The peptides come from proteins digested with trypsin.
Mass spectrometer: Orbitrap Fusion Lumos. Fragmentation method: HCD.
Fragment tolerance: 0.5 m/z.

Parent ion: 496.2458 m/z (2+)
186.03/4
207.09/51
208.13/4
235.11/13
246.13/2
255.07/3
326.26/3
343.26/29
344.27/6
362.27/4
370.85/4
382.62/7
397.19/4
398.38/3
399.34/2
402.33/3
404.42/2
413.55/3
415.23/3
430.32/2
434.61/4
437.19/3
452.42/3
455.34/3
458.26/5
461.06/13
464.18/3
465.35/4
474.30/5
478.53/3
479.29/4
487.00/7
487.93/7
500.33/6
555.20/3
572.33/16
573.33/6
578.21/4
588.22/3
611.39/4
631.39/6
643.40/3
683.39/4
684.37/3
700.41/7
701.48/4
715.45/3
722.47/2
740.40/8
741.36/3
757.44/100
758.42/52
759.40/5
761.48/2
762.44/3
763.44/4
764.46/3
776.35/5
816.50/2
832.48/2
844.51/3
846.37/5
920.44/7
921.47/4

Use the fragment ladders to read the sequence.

The precursor at m/z 496.2458, charge 2+, has a neutral mass of 990.477 Da.

The y series is read from the C-terminus and starts from water plus a proton (19.018):
y2 246.13: +227.11 = a gap (could be A + R, or K/Q + V, or L/I + N, in either order)
y3 343.26: +97.13 = P
y4 458.26: +115.00 = D
y5 572.33: +114.07 = N
y6 700.41: +128.08 = K/Q
y7 757.44: +57.03 = G
y8 920.44: +163.00 = Y
Delta (MH+ - last y): 71.04 = A

The steps fix AYG(K/Q)NDP[227.11 Da], where a mass stands for residues that they leave open.

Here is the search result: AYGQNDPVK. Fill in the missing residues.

VK weighs 227.163, for the gap of 227.11.
The whole peptide comes to 990.477 Da, against 990.477 measured.

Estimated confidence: 99%
Interpreted peaks: 207.09 (a2) | 235.11 (b2) | 246.13 (y2) | 326.26 (y3-NH3) | 343.26 (y3) | 458.26 (y4) | 461.06 (y8++) | 572.33 (y5) | 573.33 (y5 isotope) | 683.39 (y6-NH3) | 700.41 (y6) | 701.48 (y6 isotope) | 740.40 (y7-NH3) | 741.36 (y7-NH3 isotope) | 757.44 (y7) | 758.42 (y7 isotope) | 920.44 (y8) | 921.47 (y8 isotope)